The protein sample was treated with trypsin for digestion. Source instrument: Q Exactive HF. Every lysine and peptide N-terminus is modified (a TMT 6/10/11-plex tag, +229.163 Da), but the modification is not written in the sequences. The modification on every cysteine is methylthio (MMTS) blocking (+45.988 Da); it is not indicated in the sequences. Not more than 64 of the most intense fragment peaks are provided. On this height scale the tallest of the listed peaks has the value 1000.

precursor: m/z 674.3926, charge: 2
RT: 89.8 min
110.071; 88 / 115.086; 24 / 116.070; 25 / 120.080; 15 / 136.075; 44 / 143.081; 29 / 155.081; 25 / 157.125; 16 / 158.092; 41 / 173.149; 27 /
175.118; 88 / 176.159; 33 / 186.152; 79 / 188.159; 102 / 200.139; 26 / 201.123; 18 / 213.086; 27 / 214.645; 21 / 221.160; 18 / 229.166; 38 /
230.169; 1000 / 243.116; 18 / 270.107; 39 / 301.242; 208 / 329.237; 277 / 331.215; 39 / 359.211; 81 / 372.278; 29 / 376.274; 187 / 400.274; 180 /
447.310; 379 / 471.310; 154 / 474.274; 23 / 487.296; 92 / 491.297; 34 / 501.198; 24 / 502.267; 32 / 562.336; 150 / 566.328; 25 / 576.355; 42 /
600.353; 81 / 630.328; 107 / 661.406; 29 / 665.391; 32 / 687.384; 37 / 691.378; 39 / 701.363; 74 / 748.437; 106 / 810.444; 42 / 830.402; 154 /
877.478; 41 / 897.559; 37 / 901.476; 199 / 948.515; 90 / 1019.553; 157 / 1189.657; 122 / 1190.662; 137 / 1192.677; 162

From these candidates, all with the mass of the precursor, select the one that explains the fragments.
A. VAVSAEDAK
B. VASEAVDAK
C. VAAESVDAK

Answer: C

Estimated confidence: very strong
Ion assignments: {"whole tag": 230.169, "y2": 447.310, "b1": 329.237, "a1": 301.242, "b7": 901.476, "y1": 376.274, "b2": 400.274, "y8": 1019.553, "b3": 471.310, "y3": 562.336, "y5": 748.437, "y7": 948.515, "b4": 600.353, "y6": 877.478, "b5": 687.384, "parent-18^2+": 665.391, "internal-AA": 143.081, "a2": 372.278, "y4": 661.406, "internal-AA-28": 115.086}